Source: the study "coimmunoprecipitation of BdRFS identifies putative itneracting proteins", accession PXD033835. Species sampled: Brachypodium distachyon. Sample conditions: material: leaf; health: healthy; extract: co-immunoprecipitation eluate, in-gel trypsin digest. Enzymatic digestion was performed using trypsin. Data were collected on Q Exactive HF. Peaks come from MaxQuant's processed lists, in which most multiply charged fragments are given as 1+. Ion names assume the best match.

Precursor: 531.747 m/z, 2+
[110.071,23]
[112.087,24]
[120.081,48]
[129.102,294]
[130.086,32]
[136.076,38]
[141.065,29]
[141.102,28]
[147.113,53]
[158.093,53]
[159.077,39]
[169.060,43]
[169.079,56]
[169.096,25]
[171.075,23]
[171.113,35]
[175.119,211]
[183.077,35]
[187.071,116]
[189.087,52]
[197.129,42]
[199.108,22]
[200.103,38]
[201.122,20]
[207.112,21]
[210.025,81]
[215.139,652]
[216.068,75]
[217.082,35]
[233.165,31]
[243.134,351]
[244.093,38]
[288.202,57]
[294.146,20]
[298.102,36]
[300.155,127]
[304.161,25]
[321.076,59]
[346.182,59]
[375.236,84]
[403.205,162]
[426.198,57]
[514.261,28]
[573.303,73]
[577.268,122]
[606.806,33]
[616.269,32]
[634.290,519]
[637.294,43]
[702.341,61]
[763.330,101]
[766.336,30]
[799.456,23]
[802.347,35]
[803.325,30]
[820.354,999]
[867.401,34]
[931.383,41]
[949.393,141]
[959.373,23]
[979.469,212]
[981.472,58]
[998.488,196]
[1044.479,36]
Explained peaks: 175.119 is y_1 | 346.182 is y_4 | 403.205 is y_5 | 577.268 is y_7 | 634.290 is y_8 | 763.330 is y_9 | 820.354 is y_10 | 949.393 is y_11 | 243.134 is b_2 | 300.155 is b_3 | 158.093 is y_1-17 | 802.347 is y_10-18 | 803.325 is y_10-17 | 931.383 is y_11-18 | 215.139 is a_2 | 159.077 is int. EG-28 | 169.060 is int. EG-18 | 187.071 is int. EG | 244.093 is int. GEG | 112.087 is Imm-R-17
Leading candidate: LEGEGSSGGGGR
Estimated confidence: 90%
Modifications: none
Share of listed intensity explained: 62%
Bonds covered: 8 of 11
Protein match: Keratin, type I cytoskeletal 10 (KRT10, P13645)
Protein positions: 453-464
Precursor neutral mass: 1061.479 Da
Peptide ends: one end was not made by the enzyme